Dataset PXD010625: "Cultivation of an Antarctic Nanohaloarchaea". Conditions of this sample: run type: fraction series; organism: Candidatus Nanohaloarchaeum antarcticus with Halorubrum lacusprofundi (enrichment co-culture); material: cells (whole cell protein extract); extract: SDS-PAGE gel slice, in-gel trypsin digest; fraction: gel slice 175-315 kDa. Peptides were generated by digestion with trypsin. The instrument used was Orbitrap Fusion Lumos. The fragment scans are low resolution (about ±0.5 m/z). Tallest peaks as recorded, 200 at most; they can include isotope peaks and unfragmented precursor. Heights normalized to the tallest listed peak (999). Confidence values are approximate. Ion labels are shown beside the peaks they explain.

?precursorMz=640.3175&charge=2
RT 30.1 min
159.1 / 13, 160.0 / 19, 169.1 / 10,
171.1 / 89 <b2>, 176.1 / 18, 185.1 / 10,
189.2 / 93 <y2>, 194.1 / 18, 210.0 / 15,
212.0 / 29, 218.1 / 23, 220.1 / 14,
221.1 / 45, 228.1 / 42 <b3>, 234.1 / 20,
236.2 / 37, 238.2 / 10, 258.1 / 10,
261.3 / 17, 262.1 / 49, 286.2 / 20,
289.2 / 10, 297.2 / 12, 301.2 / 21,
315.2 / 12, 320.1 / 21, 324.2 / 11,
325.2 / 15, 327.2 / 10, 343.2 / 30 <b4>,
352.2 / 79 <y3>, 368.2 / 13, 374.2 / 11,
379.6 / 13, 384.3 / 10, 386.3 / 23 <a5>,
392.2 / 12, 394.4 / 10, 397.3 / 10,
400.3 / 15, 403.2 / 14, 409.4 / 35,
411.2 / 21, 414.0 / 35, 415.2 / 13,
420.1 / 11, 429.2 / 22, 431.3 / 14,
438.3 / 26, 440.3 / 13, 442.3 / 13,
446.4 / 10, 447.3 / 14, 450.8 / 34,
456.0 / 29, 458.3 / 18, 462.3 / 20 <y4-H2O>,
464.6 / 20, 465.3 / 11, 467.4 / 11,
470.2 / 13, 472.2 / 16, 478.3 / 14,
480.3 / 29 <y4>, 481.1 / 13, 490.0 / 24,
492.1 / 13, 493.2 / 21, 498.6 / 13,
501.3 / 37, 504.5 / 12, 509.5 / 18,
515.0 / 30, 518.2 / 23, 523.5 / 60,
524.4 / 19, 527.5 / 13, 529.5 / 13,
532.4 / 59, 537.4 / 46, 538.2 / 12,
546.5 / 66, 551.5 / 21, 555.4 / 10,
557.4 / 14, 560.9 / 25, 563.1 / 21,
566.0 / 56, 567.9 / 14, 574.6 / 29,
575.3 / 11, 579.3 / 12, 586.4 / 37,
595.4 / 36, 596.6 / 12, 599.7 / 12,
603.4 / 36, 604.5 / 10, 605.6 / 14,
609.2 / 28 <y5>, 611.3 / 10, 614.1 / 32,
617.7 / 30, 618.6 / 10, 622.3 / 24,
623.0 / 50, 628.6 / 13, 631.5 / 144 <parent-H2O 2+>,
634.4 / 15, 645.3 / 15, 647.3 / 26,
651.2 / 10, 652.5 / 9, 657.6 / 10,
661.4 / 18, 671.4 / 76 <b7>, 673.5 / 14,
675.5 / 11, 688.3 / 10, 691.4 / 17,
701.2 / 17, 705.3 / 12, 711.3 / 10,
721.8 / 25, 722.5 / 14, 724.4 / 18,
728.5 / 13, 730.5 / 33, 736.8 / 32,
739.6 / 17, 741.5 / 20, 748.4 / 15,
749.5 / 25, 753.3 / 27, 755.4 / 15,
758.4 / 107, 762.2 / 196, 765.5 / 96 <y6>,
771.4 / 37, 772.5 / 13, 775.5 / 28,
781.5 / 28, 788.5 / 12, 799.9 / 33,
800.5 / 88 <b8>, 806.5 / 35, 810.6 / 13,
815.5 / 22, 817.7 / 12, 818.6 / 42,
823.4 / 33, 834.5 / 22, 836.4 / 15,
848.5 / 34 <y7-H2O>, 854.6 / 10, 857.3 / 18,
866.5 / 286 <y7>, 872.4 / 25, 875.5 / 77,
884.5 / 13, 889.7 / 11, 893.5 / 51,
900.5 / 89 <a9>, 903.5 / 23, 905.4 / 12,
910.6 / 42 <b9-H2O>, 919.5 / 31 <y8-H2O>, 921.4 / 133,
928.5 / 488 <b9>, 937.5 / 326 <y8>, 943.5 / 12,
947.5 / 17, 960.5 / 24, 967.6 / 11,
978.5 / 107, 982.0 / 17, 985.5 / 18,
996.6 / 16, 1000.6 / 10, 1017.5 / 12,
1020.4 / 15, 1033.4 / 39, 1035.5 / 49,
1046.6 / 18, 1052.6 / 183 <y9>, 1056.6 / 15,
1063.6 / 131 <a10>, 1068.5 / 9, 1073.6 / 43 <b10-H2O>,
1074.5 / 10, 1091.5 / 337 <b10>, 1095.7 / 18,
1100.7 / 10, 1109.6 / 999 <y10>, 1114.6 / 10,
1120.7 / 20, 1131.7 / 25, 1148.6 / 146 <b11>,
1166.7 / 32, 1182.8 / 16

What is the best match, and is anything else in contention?
GLGDATREQYGL [confident, 99%]

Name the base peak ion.
The annotation at m/z 1109.6 is y10, which stands for the last 10 residues (GDATREQYGL), charge 1+.

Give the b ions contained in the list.
b2, b3, b4, b7, b8, b9, b10 and b11.

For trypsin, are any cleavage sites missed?
1 (after R7).

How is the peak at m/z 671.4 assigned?
The peak at m/z 671.4 is the ion b7, which here means the first 7 residues (GLGDATR), charge 1+.